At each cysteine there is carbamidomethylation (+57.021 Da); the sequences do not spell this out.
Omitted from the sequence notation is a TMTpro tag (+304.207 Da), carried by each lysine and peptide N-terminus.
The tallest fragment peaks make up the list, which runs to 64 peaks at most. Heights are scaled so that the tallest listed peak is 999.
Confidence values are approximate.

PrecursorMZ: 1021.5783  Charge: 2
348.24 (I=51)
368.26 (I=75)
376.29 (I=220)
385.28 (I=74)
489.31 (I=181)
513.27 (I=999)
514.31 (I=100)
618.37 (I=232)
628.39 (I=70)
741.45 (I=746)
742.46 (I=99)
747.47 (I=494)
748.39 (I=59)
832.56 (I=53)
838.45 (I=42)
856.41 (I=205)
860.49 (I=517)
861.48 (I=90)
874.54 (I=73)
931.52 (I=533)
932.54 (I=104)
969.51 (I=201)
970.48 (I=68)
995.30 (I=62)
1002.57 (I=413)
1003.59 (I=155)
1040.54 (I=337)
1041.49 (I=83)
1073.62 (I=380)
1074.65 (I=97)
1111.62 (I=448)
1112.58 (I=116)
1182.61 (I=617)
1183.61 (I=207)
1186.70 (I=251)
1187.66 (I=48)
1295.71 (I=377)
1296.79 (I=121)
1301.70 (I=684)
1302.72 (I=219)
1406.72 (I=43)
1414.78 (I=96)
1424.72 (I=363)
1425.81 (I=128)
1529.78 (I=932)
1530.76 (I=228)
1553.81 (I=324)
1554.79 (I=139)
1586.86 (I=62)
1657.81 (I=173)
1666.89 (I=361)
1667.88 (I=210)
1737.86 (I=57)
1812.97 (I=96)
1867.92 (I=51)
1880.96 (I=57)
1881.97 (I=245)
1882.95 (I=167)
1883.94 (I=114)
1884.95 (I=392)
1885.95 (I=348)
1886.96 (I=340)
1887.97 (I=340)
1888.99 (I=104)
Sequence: ALEEIAAALDLDGAPLR 0.99
Elemental formula: C84[13C]7H153N21[15N]2O29; Precursor mass error: +2.0 ppm; Matched intensity: 85%; Residues the ladder does not order: P15-L16
Interpreted peaks: 385.28 [y3 +PLR], 513.27 [y5 +GA], 628.39 [y6 +D], 741.45 [y7 +L], 856.41 [y8 +D], 969.51 [y9 +L], 1040.54 [y10 +A], 1111.62 [y11 +A], 1182.61 [y12 +A], 1295.71 [y13 +I], 1424.72 [y14 +E], 1553.81 [y15 +E], 1666.89 [y16 +L], 376.29 [b1 +A], 489.31 [b2 +L], 618.37 [b3 +E], 747.47 [b4 +E], 860.49 [b5 +I], 931.52 [b6 +A], 1002.57 [b7 +A], 1073.62 [b8 +A], 1186.70 [b9 +L], 1301.70 [b10 +D], 1414.78 [b11 +L], 1529.78 [b12 +D], 1586.86 [b13 +G], 1657.81 [b14 +A], 1867.92 [b16 +PL], 368.26 [y3-NH3], 838.45 [y8-H2O], 1406.72 [y14-H2O], 1737.86 [b15-NH3], 348.24 [a1], 832.56 [a5], 514.31 [y5 iso1], 742.46 [y7 iso1], 748.39 [b4 iso1], 861.48 [b5 iso1], 932.54 [b6 iso1], 970.48 [y9 iso1], 1003.59 [b7 iso1], 1041.49 [y10 iso1], 1074.65 [b8 iso1], 1112.58 [y11 iso1], 1183.61 [y12 iso1], 1187.66 [b9 iso1], 1296.79 [y13 iso1], 1302.72 [b10 iso1], 1425.81 [y14 iso1], 1530.76 [b12 iso1], 1554.79 [y15 iso1], 1667.88 [y16 iso1]

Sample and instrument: Material from Streptomyces formicae was analysed. Digest: trypsin. For these measurements the instrument was Orbitrap Eclipse and fragmentation was done by CID. Fragments were measured at unit resolution, so match them within 0.5 m/z.